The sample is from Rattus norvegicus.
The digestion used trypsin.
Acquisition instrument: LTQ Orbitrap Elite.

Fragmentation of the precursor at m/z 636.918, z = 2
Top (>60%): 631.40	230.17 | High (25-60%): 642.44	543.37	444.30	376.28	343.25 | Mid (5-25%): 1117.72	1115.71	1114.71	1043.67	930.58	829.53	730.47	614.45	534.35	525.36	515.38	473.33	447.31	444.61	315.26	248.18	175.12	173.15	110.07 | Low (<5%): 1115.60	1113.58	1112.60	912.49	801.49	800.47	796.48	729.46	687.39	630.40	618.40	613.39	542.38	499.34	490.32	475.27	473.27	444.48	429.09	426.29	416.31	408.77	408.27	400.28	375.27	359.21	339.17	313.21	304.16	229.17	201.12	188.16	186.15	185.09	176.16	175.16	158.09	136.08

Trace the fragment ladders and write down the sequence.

Precursor record: m/z 636.918 | charge 2+ | neutral mass 1271.821 Da.

y series, C-terminal end first, starting from the mass of water plus a proton (19.018):
y1 376.28: +357.26 = K(+229.16)
y2 447.31: +71.03 = A
y3 534.35: +87.04 = S
y4 631.40: +97.05 = P
y5 730.47: +99.07 = V
y6 829.53: +99.06 = V
y7 930.58: +101.05 = T
How far from the last y ion to MH+? 342.25 = L/I with the terminal +229.16

Starting from a proton (1.007), the b series reads from the N-terminus:
b1 343.25: +342.24 = L/I with the terminal +229.16
b2 444.30: +101.05 = T
b3 543.37: +99.07 = V
b4 642.44: +99.07 = V

Calculated mass 1271.822 Da; matched peptide [+229.1629]-ITVVPSAK[+229.1629]. The ladders do not distinguish L from I.

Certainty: 0.99
Peaks accounted for: 185.09: int. PS, 201.12: int. TV, 230.17: cleaved tag, 315.26: a1, 343.25: b1, 376.28: y1, 416.31: a2, 426.29: b2-H2O, 444.30: b2, 447.31: y2, 515.38: a3, 525.36: b3-H2O, 534.35: y3, 543.37: b3, 613.39: y4-H2O, 614.45: a4, 631.40: y4, 642.44: b4, 730.47: y5, 829.53: y6, 930.58: y7